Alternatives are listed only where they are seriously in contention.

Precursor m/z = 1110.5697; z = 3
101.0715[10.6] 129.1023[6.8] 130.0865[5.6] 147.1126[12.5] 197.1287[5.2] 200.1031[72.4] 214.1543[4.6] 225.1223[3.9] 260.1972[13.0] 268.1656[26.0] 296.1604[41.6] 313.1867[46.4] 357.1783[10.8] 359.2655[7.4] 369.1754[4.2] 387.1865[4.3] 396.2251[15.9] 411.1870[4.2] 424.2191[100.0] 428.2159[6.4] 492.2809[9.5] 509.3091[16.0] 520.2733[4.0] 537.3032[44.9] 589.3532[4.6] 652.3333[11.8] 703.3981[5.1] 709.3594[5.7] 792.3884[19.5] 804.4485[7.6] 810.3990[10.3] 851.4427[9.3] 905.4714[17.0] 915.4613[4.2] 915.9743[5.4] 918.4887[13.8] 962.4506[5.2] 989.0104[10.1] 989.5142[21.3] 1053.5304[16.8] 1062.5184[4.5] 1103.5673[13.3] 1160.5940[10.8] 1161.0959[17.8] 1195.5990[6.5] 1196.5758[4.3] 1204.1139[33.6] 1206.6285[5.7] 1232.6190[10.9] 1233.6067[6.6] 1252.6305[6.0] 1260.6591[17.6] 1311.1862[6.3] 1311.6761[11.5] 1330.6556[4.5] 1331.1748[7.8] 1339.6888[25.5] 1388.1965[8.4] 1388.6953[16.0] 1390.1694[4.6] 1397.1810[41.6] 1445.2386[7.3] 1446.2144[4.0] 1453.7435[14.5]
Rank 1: (pyro)-QLAQIDGTLSTIEFQREALENANTNTEVLK [secure, 99%]
Elemental formula: C143H233N39O52
Protein: Charged multivesicular body protein 4b (CHMP4B, Q9H444)
Protein's organism: Homo sapiens
Measured neutral mass: 3328.687 Da
Order not shown by the fragments: Q1-L2, T11-I12, R16-L19, T26-E27
Peak labels: 101.0715: Q immonium, 129.1023: y1-H2O, 130.0865: y1-NH3, 147.1126: y1, 197.1287: a2, 200.1031: int. AQ, 225.1223: b2, 260.1972: y2, 268.1656: a3, 296.1604: b3, 313.1867: int. LAQ, 357.1783: int. QID, 359.2655: y3, 387.1865: int. IDGT, 396.2251: a4, 424.2191: b4, 428.2159: int. AQID, 509.3091: a5, 520.2733: b5-NH3, 537.3032: b5, 589.3532: y5, 652.3333: b6, 703.3981: y6, 709.3594: b7, 792.3884: b8-H2O, 804.4485: y7, 810.3990: b8, 851.4427: y15^2, 905.4714: b9-H2O, 915.4613: y16^2, 918.4887: y8, 989.0104: y17^2, 989.5142: y9, 1053.5304: y18^2, 1103.5673: y10, 1160.5940: y20^2, 1161.0959: y20^2 isotope, 1195.5990: y21-NH3^2, 1204.1139: y21^2, 1232.6190: y11, 1260.6591: y22^2, 1311.1862: y23^2, 1331.1748: y24-NH3^2, 1339.6888: y24^2, 1388.1965: y25-H2O^2, 1388.6953: y25-NH3^2, 1397.1810: y25^2, 1445.2386: y26-NH3^2, 1453.7435: y26^2

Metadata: The sample was taken from Homo sapiens. The sample: material: colorectal tissue, microdissected cells (FFPE); clinical group: adenoma. For digestion, trypsin was used. The data were collected using HCD fragmentation.